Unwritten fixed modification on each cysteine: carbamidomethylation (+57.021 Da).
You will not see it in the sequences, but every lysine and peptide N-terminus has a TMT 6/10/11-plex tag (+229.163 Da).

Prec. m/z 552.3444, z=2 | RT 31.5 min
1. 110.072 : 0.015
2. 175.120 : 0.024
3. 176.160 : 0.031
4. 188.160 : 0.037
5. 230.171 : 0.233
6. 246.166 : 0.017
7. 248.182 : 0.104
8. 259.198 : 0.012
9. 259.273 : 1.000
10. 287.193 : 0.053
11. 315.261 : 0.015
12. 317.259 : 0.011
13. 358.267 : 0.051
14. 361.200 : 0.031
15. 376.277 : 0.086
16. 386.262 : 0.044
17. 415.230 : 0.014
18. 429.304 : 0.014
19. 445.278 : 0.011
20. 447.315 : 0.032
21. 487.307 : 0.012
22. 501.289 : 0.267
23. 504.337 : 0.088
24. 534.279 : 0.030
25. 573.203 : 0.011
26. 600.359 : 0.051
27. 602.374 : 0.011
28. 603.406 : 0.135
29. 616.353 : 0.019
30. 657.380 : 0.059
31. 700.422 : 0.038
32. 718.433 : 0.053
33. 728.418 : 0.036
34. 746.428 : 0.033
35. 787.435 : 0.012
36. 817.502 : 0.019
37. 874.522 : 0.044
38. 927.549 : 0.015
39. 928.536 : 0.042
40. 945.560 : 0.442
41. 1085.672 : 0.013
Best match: GVDVGAK, probability 99%
Modified residues: only the fixed ones | Monoisotopic mass: 1102.6752 Da | Share of listed intensity explained: 39% | Protein's organism: Bacillus subtilis | Precursor neutral mass: 1102.674 Da | Order not shown by the fragments: none
Annotation: intact tag = 230.171, a1 = 259.198, b1 = 287.193, a2 = 358.267, y1 = 376.277, b2 = 386.262, y2-H2O = 429.304, y2 = 447.315, y3-NH3 = 487.307, b3 = 501.289, y3 = 504.337, b4 = 600.359, y4 = 603.406, b5 = 657.380, y5-H2O = 700.422, y5 = 718.433, b6 = 728.418, y6 = 817.502

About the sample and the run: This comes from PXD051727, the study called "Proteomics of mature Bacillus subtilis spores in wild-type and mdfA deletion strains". The material is from Bacillus subtilis PY79. Sample conditions: strain: PY79; material: mature spores; extract: high pH reversed-phase peptide fraction; fraction: 4. Digested with trypsin. Which instrument? Orbitrap Fusion.